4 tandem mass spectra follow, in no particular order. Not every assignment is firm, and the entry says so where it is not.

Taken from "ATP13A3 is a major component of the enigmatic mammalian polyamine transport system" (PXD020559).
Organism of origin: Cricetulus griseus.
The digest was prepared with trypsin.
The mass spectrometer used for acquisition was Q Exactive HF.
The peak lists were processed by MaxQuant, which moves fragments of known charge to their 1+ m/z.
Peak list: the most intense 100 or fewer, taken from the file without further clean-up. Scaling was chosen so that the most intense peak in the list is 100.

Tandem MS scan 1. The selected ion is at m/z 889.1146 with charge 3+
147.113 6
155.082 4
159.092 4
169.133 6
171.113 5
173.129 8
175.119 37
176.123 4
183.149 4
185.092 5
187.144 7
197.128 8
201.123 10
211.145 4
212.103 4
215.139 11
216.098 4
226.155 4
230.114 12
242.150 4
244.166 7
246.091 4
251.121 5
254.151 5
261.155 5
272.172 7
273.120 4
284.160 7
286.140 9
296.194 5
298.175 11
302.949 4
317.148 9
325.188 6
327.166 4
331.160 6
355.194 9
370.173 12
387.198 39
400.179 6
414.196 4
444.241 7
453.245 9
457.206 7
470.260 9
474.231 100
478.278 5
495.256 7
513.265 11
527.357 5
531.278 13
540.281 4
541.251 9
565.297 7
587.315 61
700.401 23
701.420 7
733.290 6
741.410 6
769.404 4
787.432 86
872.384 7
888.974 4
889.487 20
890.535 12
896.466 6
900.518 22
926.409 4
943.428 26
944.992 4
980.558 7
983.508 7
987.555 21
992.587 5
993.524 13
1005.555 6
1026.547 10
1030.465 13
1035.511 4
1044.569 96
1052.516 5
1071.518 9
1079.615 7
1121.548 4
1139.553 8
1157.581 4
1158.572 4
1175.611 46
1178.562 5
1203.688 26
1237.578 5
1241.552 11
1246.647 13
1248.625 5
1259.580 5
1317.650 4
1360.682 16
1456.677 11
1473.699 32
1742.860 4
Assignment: ITTQSPLNQSSM[+15.9949]NAMGSLSILSPDR isolated at M+1
Posterior probability: 0.90
Runners-up: none in contention
Elemental formula: C109H186N32O41S2; Order taken from the database: I1-T2, T3-Q4, P6-L7, N8-Q9, P23-D24
Explained peaks: 474.23 (y4+), 1044.57 (y10+), 787.43 (y7+), 587.32 (y5+), 1175.61 (y11+), 387.20 (y3+), 175.12 (y1+), 700.40 (y6+), 900.52 (y8+), 987.56 (y9+), 1360.68 (y13+), 1246.65 (y12+), 531.28 (b5+), 230.11 (internal TQ), 370.17 (y3-NH3+), 513.27 (b5-H2O+), 215.14 (b2+), 298.18 (b3-H2O+), 201.12 (internal SL), 317.15 (internal TQS), 453.25 (internal PLNQ), 197.13 (b2-H2O+), 173.13 (internal SL-CO), 187.14 (a2+), 457.21 (y4-NH3+), 983.51 (b9+), 444.24 (b4+), 325.19 (internal PLN), 741.41 (b7+), 331.16 (internal TTQ), 185.09 (internal SP), 273.12 (y2-NH3+), 540.28 (internal PLNQS), 183.15 (internal PL-CO), 211.15 (internal PL), 176.12 (y1+ 13C), 414.20 (internal TQSP), 212.10 (internal TQ-H2O), 216.10 (internal QS), 1157.58 (b11+)

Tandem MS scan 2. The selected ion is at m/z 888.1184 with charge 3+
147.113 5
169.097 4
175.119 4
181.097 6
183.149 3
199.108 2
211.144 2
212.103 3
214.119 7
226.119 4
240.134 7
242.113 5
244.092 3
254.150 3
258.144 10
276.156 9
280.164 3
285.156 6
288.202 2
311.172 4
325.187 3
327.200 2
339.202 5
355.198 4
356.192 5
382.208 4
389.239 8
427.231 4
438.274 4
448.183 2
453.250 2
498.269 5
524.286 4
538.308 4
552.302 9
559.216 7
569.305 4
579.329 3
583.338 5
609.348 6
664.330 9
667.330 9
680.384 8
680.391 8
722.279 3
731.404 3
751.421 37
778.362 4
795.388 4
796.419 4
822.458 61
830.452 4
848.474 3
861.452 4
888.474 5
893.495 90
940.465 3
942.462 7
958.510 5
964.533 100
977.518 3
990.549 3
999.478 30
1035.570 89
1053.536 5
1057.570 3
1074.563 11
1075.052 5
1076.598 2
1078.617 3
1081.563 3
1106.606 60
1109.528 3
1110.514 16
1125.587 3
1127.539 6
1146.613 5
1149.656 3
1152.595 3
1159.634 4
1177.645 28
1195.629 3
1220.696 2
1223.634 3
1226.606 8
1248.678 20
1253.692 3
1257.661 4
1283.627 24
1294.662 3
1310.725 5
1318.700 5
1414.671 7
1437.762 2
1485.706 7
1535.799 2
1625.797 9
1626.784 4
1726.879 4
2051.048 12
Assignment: none found

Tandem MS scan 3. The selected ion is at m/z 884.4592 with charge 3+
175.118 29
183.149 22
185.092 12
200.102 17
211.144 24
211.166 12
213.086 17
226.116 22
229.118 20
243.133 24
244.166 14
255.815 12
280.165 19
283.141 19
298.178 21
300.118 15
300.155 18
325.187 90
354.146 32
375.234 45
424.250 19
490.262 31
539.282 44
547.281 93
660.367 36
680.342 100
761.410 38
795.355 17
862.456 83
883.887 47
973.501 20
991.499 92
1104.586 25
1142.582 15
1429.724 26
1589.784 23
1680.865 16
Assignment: C[+39.9949]LPLNVDLLNSPDLLETTIGDVTR
Posterior probability: 0.70
Runners-up: none in contention
Explained peaks: 680.34 (b6+), 547.28 (y5+), 991.50 (y9+), 325.19 (internal PLN), 862.46 (y8+), 375.23 (y3+), 539.28 (internal PLNVD), 761.41 (y7+), 660.37 (y6+), 354.15 (b3+), 490.26 (y4+), 175.12 (y1+), 1104.59 (y10+), 211.14 (internal LP), 243.13 (internal LE), 183.15 (internal LP-CO), 229.12 (internal DL), 973.50 (y9-H2O+), 424.25 (internal PLNV), 795.36 (b7+), 213.09 (internal PD), 300.12 (internal SPD), 185.09 (internal SP)

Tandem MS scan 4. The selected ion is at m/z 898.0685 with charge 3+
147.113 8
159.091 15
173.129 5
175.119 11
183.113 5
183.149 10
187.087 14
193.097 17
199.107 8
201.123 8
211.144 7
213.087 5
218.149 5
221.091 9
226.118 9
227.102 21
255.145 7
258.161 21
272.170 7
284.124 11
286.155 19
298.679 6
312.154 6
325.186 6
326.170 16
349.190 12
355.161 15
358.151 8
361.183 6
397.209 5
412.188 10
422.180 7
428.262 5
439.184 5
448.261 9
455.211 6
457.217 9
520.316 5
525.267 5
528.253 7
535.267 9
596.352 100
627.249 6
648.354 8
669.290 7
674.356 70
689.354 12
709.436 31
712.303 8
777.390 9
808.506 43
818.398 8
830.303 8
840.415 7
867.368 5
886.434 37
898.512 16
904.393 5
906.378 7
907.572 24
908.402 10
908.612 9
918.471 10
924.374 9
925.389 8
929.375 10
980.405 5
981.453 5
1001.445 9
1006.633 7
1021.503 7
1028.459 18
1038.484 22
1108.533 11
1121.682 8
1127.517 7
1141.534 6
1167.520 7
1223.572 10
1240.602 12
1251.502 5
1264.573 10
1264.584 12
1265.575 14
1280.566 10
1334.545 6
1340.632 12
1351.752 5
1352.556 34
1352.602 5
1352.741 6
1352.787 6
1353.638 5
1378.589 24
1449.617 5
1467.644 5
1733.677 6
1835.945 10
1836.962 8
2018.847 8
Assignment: VWGNVGTVEWADPIEDPDPEVMAK, carrying a calcium ion in place of two protons (+37.947 Da) at an undetermined site
Posterior probability: 0.90
Runners-up: none in contention
Explained peaks: 674.36 (y6+), 886.43 (y8+), 1352.56 (b12+), 258.16 (a2+), 286.16 (b2+), 326.17 (internal DPI), 159.09 (imm(W)), 349.19 (y3+), 1340.63 (y12+), 284.12 (internal ADP), 457.22 (b4+), 1001.45 (y9+), 448.26 (y4+), 147.11 (y1+), 201.12 (y2-NH3+), 358.15 (internal WGN), 2018.85 (b18+), 669.29 (internal PDPEVM), 455.21 (internal DPIE), 1334.55 (b12-H2O+), 1449.62 (b13+), 439.18 (internal PDPE), 218.15 (y2+), 980.41 (b9+), 397.21 (internal ADPI)